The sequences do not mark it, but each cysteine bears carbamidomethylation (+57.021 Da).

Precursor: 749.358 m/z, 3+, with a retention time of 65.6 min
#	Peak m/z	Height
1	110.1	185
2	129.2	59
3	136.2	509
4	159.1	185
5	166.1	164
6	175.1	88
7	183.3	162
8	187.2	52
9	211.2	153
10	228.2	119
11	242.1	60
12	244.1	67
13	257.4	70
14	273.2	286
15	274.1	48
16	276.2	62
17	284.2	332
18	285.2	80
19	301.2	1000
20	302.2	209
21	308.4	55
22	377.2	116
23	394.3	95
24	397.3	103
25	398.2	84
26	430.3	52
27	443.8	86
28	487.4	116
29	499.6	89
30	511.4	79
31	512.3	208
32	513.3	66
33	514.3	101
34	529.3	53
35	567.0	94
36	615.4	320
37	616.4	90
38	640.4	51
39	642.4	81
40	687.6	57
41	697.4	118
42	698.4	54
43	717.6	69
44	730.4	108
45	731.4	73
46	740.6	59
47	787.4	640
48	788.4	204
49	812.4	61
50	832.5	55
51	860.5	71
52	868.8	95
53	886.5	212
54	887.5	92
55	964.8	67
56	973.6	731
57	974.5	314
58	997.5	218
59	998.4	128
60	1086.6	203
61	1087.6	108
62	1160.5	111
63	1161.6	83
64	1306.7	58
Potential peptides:
1) YHPLWDQGYLSVGDTHTTR (near certain, 99%)
Elemental formula: C101H144N28O31
Share of listed intensity explained: 68%
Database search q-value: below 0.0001
Order not fixed by the main ion series: Y1-H2, P3-L4
Annotation: 110.1 [immonium H], 136.2 [immonium Y], 159.1 [immonium W], 175.1 [y1], 273.2 [a2], 276.2 [y2], 301.2 [b2], 308.4 [y5^2], 377.2 [y3], 394.3 [y7^2], 443.8 [y8^2], 487.4 [y9^2], 499.6 [b8^2], 511.4 [b4], 514.3 [y4], 615.4 [y5], 616.4 [y5+i], 697.4 [b5], 698.4 [b5+i], 730.4 [y6], 787.4 [y7], 788.4 [y7+i], 812.4 [b6], 868.8 [y15^2], 886.5 [y8], 887.5 [y8+i], 973.6 [y17^2 or y9], 997.5 [b8], 998.4 [b8+i], 1086.6 [y10], 1087.6 [y10+i], 1160.5 [b9], 1161.6 [b9+i], 1306.7 [y12]

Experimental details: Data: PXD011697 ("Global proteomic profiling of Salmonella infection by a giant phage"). Experimental condition: organism: Salmonella enterica serovar Typhimurium; material: cells; medium: M9CA medium with glucose. Protease used: trypsin. Spectra from Orbitrap Fusion Lumos. Low-resolution MS/MS; allow 0.5 m/z on fragment masses.